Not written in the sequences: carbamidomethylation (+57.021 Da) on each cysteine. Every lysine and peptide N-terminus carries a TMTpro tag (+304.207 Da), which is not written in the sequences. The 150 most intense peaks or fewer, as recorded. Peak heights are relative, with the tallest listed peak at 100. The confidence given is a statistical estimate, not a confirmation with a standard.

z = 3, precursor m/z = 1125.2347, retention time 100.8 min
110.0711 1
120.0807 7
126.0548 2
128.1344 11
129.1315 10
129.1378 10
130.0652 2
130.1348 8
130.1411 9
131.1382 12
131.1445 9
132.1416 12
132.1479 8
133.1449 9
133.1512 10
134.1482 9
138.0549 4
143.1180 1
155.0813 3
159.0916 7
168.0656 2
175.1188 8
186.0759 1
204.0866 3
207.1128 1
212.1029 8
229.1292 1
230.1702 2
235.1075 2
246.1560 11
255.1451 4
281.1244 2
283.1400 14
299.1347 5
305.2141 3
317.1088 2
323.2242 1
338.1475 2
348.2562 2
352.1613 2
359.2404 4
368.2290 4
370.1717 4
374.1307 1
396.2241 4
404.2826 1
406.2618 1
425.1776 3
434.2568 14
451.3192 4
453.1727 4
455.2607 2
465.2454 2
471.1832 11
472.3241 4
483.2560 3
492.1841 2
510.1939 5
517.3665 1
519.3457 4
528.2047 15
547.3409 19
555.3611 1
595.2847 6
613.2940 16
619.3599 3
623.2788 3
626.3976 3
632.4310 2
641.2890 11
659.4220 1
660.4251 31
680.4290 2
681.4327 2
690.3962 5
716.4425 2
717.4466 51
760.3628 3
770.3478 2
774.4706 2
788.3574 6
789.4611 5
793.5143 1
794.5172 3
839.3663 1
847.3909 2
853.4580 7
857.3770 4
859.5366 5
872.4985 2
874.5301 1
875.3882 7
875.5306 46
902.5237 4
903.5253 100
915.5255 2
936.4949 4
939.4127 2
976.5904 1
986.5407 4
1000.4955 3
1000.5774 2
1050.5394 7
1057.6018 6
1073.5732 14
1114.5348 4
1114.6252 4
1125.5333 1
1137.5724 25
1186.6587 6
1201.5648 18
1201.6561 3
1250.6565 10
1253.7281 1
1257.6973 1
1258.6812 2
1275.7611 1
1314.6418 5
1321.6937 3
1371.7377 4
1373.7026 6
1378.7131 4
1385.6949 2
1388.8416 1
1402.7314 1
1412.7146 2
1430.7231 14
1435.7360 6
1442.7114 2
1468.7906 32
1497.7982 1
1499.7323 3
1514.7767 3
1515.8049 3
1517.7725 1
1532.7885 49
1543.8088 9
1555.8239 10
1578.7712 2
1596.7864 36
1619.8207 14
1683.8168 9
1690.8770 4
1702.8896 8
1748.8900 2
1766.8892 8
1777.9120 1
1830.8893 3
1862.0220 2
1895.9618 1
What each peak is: 175.1188 = y1 +R; 246.1560 = y2 +A; 359.2404 = y3 +I; 472.3241 = y4 +L; 619.3599 = y5 +M[Oxidation]; 690.3962 = y6 +A; 853.4580 = y7 +Y; 1000.4955 = y8 +M[Oxidation]; 1114.5348 = y9 +N; 1201.5648 = y10 +S; 1385.6949 = y12 +AI; 1442.7114 = y13 +G; 1499.7323 = y14 +G; 1596.7864 = y15 +P; 1683.8168 = y16 +S; 1830.8893 = y17 +F; 434.2568 = b1 +E; 547.3409 = b2 +I; 660.4251 = b3 +I; 717.4466 = b4 +G; 903.5253 = b5 +W; 1000.5774 = b6 +P; 1057.6018 = b7 +G; 1114.6252 = b8 +G; 1201.6561 = b9 +S; 1258.6812 = b10 +G; 1373.7026 = b11 +D; 1430.7231 = b12 +G; 1543.8088 = b13 +I; 1690.8770 = b14 +F; 1777.9120 = b15 +S; 229.1292 = y2-NH3; 555.3611 = y5-CH4SO; 626.3976 = y6-CH4SO; 789.4611 = y7-CH4SO; 936.4949 = y8-CH4SO; 1050.5394 = y9-CH4SO; 1137.5724 = y10-CH4SO; 1250.6565 = y11-CH4SO; 1321.6937 = y12-CH4SO; 1378.7131 = y13-CH4SO; 1435.7360 = y14-CH4SO; 1532.7885 = y15-CH4SO; 1578.7712 = y15-H2O; 1619.8207 = y16-CH4SO; 1766.8892 = y17-CH4SO; 1412.7146 = b12-H2O; 406.2618 = a1; 519.3457 = a2; 632.4310 = a3; 875.5306 = a5; 1402.7314 = a12; 1515.8049 = a13; 155.0813 = PG internal; 207.1128 = FS-CO internal; 212.1029 = PGG internal; 235.1075 = FS internal; 283.1400 = PGGA internal; 299.1347 = PGGS internal; 317.1088 = GSGD internal; 396.2241 = PGGAI internal; 471.1832 = PGGSGD internal; 483.2560 = PGGAIS internal; 120.0807 = Imm-F; 159.0916 = Imm-W; 305.2141 = tag ion; 128.1344 = reporter ion; 129.1315 = reporter ion; 129.1378 = reporter ion; 130.1348 = reporter ion; 130.1411 = reporter ion; 131.1382 = reporter ion; 131.1445 = reporter ion; 132.1416 = reporter ion; 132.1479 = reporter ion; 133.1449 = reporter ion; 133.1512 = reporter ion; 134.1482 = reporter ion
Possible peptides:
- EIIGWPGGSGDGIFSPGGAISNM[Oxidation]YAM[Oxidation]LIAR [very high, 99%]
PTMs: oxidation on M23 and oxidation on M26
Calculated mass: 3372.6807 Da
From protein: Glutamate decarboxylase 2 (Gad2, Q05683)
Protein's organism: Rattus norvegicus

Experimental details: Sample species: Rattus norvegicus. Experimental condition: material: hippocampus; time: aged (70 weeks old at start); tmt mix: ethanol gavage and water gavage rats; fraction: 10. Protein cleavage by trypsin. Run on Q Exactive HF.